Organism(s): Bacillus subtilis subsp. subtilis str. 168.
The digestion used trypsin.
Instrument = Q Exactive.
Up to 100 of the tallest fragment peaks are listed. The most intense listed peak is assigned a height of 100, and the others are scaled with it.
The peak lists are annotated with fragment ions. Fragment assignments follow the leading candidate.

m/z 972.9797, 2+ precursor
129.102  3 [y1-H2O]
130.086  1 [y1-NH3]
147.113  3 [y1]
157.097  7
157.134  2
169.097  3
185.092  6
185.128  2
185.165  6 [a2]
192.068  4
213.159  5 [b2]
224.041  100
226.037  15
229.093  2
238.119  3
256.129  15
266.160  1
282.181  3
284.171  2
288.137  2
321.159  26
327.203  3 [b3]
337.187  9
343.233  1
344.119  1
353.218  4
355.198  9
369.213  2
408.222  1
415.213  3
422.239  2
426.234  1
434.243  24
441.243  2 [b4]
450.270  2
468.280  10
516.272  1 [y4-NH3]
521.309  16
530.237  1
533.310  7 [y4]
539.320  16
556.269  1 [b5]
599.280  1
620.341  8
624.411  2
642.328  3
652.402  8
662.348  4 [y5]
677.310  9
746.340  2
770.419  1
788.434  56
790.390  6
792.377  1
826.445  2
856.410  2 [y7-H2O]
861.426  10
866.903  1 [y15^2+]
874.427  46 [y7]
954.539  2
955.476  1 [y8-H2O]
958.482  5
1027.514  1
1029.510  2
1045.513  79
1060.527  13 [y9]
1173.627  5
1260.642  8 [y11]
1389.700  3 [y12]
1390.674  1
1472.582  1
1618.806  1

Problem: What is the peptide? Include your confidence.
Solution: VLNNDESLSVPDETREK, very high

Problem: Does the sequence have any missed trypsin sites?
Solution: 1: after R15.